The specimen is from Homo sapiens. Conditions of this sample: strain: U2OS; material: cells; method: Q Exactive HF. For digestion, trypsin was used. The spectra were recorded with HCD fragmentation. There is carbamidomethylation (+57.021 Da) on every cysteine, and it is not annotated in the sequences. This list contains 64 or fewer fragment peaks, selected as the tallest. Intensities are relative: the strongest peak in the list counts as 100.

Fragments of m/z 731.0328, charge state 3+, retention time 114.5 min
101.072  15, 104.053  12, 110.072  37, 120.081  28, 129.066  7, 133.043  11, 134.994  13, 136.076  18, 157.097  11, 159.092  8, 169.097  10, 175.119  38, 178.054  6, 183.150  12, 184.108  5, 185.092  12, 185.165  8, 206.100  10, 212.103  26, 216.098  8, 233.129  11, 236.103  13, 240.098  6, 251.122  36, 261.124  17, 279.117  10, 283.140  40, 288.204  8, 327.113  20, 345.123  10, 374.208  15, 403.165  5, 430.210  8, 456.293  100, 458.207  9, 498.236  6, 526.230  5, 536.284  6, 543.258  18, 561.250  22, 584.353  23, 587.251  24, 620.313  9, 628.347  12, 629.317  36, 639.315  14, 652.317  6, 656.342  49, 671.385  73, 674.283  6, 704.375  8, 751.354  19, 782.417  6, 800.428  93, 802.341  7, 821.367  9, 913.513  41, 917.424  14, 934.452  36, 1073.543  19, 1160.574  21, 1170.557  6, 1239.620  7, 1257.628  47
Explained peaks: 175.12 is y1, 288.20 is y2, 456.29 is y4, 584.35 is y5, 671.39 is y6, 800.43 is y7, 913.51 is y8, 1073.54 is y9, 1160.57 is y10, 1257.63 is y11, 629.32 is y11^2, 279.12 is b2, 561.25 is b5, 821.37 is b7, 934.45 is b8, 782.42 is y7-H2O, 1239.62 is y11-H2O, 620.31 is y11-H2O^2, 917.42 is b8-NH3, 251.12 is a2, 157.10 is int(PS-CO), 169.10 is int(AP), 184.11 is int(PN-CO), 185.09 is int(PS), 212.10 is int(PN), 216.10 is int(SQ), 233.13 is int(PY-CO), 261.12 is int(PY), 283.14 is int(PNA), 327.11 is int(PSC-H2O), 345.12 is int(PSC), 374.21 is int(PYL), 403.17 is int(CLE), 430.21 is int(FPNA), 458.21 is int(LPSC), 543.26 is int(PNAPY), 587.25 is int(PSCLE), 656.34 is int(PNAPYL), 674.28 is int(PSCLES), 101.07 is Q immonium, 104.05 is M immonium, 120.08 is F immonium, 133.04 is C(cam) immonium, 136.08 is Y immonium
Proposed sequence: MFPNAPYLPSCLESQPAIR, probability 99%
Modified residues: only the fixed ones
Monoisotopic mass: 2190.0602 Da
Precursor mass error: +7.5 ppm
Intensity explained: 83%
Cleavages seen: 13 of 18
From protein: Wilms tumor protein (WT1, P19544)
Location: 127-145
Precursor neutral mass: 2190.077 Da
Residues the ladder does not order: M1-F2, P3-A5, P6-Y7, P16-A17